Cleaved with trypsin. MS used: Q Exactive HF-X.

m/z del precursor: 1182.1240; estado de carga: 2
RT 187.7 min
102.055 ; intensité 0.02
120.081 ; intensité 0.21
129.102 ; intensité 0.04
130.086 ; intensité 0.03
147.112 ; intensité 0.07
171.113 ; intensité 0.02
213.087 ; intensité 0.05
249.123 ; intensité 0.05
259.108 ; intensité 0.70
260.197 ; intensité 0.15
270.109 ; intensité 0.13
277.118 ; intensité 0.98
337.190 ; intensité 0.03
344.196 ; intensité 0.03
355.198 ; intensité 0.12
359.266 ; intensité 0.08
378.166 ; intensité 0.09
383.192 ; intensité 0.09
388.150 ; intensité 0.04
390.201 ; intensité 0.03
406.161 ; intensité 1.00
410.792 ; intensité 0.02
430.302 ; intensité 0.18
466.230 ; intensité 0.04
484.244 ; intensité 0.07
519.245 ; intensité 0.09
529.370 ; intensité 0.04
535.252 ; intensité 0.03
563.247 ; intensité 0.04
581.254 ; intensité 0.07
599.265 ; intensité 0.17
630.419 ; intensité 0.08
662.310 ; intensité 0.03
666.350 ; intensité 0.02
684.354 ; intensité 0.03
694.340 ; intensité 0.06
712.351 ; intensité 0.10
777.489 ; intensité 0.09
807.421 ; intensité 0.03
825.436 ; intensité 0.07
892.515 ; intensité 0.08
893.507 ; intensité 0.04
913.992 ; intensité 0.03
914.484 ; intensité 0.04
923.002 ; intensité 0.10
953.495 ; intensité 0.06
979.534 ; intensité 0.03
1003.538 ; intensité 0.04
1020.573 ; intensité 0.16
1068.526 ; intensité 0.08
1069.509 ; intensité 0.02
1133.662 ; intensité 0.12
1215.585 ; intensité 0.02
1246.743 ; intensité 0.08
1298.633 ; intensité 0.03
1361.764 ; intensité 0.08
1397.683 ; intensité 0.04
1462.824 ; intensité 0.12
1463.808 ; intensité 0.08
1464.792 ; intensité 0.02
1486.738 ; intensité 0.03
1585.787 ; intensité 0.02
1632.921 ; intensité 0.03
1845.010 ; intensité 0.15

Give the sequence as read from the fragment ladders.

Neutral mass 2362.233 Da (precursor m/z 1182.1240, 2+).

We read the y series from the C-terminus, starting from water plus a proton (19.018):
y1 147.112: +128.094 = K
y2 260.197: +113.085 = L/I
y3 359.266: +99.069 = V
y4 430.302: +71.036 = A
y5 529.370: +99.068 = V
y6 630.419: +101.049 = T
y7 777.489: +147.070 = F
y8 892.515: +115.026 = D
y9 1020.573: +128.058 = Q
y10 1133.662: +113.089 = L/I
y11 1246.743: +113.081 = L/I
y12 1361.764: +115.021 = D
y13 1462.824: +101.060 = T
y15 1632.921: +170.097 = a mass that would fit A + V, or G + L/I
y17 1845.010: +212.089 = a mass that would fit D + P
From the end of the y ladder to the whole peptide (MH+): 518.23 = a gap, not read here

b ladder, read from the N-terminal end, beginning with a proton (1.007):
b2 277.118: +276.111 = a mass that would fit E + F
b3 406.161: +129.043 = E
b4 519.245: +113.084 = L/I

Together the steps give [276.111 Da]EL[212.089 Da][170.097 Da]TDLLQDFTVAVLK, with each open stretch written as its mass. I and L are not distinguished.

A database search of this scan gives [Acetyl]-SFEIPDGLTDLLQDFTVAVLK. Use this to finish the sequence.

[Acetyl]-SF accounts for the 276.111 gap (calc. 276.111).
PD accounts for the 212.089 gap (calc. 212.080).
GL accounts for the 170.097 gap (calc. 170.106).
The peptide's calculated mass is 2362.231 Da.

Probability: 99%
Assignments: 147.11 (y1), 260.20 (y2), 359.27 (y3), 430.30 (y4), 529.37 (y5), 630.42 (y6), 777.49 (y7), 892.52 (y8), 1020.57 (y9), 1133.66 (y10), 1246.74 (y11), 1361.76 (y12), 1462.82 (y13), 1632.92 (y15), 1845.01 (y17), 923.00 (y17++), 979.53 (y18++), 277.12 (b2), 406.16 (b3), 519.25 (b4), 129.10 (y1-H2O), 130.09 (y1-NH3), 1003.54 (y9-NH3), 913.99 (y17-H2O++), 914.48 (y17-NH3++), 259.11 (b2-H2O), 388.15 (b3-H2O), 102.06 (a1), 249.12 (a2), 378.17 (a3), 171.11 (int(GL)), 213.09 (int(PD)), 270.11 (int(PDG)), 383.19 (int(IPDG)), 390.20 (int(FEI)), 484.24 (int(PDGLT)), 599.27 (int(PDGLTD)), 120.08 (imm(F))